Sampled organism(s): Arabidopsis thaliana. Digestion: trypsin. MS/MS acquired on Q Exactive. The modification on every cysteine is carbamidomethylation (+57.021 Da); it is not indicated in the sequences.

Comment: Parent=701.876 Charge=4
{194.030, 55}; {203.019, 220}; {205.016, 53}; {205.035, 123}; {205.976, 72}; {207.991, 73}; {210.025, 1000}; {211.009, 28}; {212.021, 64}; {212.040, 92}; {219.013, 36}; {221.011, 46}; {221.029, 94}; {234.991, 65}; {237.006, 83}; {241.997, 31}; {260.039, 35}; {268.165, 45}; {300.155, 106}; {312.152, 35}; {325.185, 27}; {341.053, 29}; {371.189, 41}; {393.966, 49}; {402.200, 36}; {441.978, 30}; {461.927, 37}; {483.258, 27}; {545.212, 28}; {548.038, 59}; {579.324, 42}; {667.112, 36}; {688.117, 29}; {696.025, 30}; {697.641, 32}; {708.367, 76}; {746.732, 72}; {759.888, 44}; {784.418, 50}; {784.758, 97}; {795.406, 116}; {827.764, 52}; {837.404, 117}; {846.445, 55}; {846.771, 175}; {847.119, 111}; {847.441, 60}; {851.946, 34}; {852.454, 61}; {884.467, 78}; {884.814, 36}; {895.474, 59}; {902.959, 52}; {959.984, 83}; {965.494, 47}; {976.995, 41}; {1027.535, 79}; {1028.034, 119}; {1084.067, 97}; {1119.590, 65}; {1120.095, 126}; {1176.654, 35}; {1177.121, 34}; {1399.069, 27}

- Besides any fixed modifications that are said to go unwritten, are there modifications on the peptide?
  Nope.

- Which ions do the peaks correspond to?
  1120.10 y19²⁺ 13C; 1028.03 y17²⁺ 13C; 837.40 y7; 784.76 y20³⁺ 13C; 1084.07 y18²⁺; 1027.54 y17²⁺; 708.37 y6; 746.73 y19³⁺; 1119.59 y19²⁺; 895.47 y15²⁺; 846.45 y22³⁺; 784.42 y20³⁺; 965.49 y8; 268.17 b3; 759.89 y13-H2O²⁺; 579.32 y5; 977.00 y16²⁺; 1177.12 b22-NH3²⁺; 483.26 y8²⁺; 325.19 b4

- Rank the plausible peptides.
  GPLGELALTYPREVELTKEESGFLR
Chance of being right: 99%

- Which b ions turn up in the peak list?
  b3 and b4.

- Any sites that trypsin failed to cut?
  Count: 2. Location: after R12 and K18.

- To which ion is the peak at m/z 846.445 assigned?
  At m/z 846.445: y22³⁺, corresponding to the last 22 residues (GELALTYPREVELTKEESGFLR), charge 3+.

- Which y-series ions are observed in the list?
  y5, y6, y7, y8, y15, y16, y17, y18, y19, y20 and y22.